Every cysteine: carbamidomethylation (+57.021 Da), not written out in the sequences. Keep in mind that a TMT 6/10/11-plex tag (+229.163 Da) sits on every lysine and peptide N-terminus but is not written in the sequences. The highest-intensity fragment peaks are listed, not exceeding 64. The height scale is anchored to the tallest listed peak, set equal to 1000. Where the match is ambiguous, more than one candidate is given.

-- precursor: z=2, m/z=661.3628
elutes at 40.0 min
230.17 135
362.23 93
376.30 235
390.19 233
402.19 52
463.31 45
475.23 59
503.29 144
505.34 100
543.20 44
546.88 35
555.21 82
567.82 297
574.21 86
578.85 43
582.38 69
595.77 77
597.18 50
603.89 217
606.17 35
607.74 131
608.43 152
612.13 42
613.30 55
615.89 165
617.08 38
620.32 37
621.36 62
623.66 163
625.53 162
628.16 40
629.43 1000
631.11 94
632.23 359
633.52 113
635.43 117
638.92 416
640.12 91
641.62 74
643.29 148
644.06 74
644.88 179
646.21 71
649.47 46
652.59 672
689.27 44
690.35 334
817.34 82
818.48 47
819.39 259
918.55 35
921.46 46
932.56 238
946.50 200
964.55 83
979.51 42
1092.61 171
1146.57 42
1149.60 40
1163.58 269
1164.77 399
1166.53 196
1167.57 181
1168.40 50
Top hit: CIEGQEK
Reliability: 0.99
Molecular formula: C50[13C]8H98N12[15N]2O18S
Theoretical neutral mass: 1320.7113 Da
Precursor mass error: -0.2 ppm
Intensity explained: 34%
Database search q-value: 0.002
Source protein: Coagulation factor XIII B chain (F13B, P05160)
Neutral mass: 1320.711 Da
Peak annotations:
* 376.30 = y(1)
* 505.34 = y(2)
* 633.52 = y(3)
* 690.35 = y(4)
* 819.39 = y(5)
* 932.56 = y(6)
* 390.19 = b(1)
* 503.29 = b(2)
* 632.23 = b(3)
* 689.27 = b(4)
* 817.34 = b(5)
* 946.50 = b(6)
* 362.23 = a(1)
* 475.23 = a(2)
* 652.59 = precursor-H2O 2+
* 818.48 = b(5) isotope

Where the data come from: Organism(s): Homo sapiens. BALF supernatant filtered, concentrated, albumin/IgG depleted, acetone precipitated, FASP trypsin digestion, TMT 10-plex labelling, pooled, C18 StageTip high-pH fractionation (10 fractions); nanoLC C18, Orbitrap Fusion Lumos, positive DDA SPS-MS3. Conditions of this sample: material: bronchoalveolar lavage fluid supernatant; mixed groups: active TB pretreatment and end of treatment in one TMT set; extract: albumin and IgG depleted, C18 StageTip fractionated peptides; fraction: fraction 2. The peptides come from proteins digested with trypsin. Note that the data were acquired on Orbitrap Fusion Lumos with CID fragmentation. Expect fragment mass errors of up to 0.5 m/z.